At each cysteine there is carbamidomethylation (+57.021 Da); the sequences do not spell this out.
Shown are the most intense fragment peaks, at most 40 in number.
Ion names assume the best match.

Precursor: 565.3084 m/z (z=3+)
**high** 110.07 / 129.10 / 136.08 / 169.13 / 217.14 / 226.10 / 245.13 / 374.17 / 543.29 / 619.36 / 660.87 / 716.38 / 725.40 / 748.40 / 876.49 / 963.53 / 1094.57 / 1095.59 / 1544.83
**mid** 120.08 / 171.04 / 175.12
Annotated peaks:
- y(1)+, 175.12
- y(5)+, 619.36
- y(6)+, 748.40
- y(7)+, 876.49
- y(8)+, 963.53
- y(9)+, 1094.57
- y(11)++, 660.87
- y(12)++, 725.40
- b(2)+, 245.13
- b(3)+, 374.17
- y(12)-H2O++, 716.38
- a(2)+, 217.14
- imm(Y), 136.08
Sequence: LMEILMSKEPAYIR
How sure: secure, 99%
Modifications: none | Precursor error: +5.4 ppm | Explained intensity: 55% | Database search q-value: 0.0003 | Protein match: Unconventional myosin-Ic isoform X1 (MYO1C, A0ABM5ENV4) | Protein's organism: Pogona vitticeps | Precursor neutral mass: 1692.903 Da | Residues the ladder does not order: L1-M2, P10-I13

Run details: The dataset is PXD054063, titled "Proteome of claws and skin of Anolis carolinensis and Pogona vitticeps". The study's record names Anolis carolinensis and Pogona vitticeps. The digestion used trypsin. MS2 spectra: HCD, acquired on Orbitrap Exploris 480.